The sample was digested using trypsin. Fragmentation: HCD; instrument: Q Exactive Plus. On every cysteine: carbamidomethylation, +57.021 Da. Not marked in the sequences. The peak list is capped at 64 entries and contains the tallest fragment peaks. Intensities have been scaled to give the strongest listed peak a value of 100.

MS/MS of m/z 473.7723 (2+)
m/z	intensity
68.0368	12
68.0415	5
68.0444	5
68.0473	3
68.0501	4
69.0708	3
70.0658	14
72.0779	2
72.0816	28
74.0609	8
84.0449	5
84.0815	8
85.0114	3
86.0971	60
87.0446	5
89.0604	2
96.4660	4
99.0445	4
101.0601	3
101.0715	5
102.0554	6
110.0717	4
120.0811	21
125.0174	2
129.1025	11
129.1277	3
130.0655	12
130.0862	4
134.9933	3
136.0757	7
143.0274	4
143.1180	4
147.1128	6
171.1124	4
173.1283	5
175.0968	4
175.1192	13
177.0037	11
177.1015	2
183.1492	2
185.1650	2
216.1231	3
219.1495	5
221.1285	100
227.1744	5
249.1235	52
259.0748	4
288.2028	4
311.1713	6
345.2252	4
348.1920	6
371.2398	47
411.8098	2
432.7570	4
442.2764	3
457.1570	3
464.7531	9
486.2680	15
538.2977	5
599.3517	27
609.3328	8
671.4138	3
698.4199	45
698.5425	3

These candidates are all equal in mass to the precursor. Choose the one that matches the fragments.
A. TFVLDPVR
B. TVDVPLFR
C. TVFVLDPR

Option A, TFVLDPVR.

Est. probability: 0.98
Marked peaks:
175.12 → y(1)+
371.24 → y(3)+
486.27 → y(4)+
599.35 → y(5)+
698.42 → y(6)+
249.12 → b(2)+
348.19 → b(3)+
74.06 → a(1)+
221.13 → a(2)+
70.07 → imm(P)
72.08 → imm(V)
86.10 → imm(L/I)
120.08 → imm(F)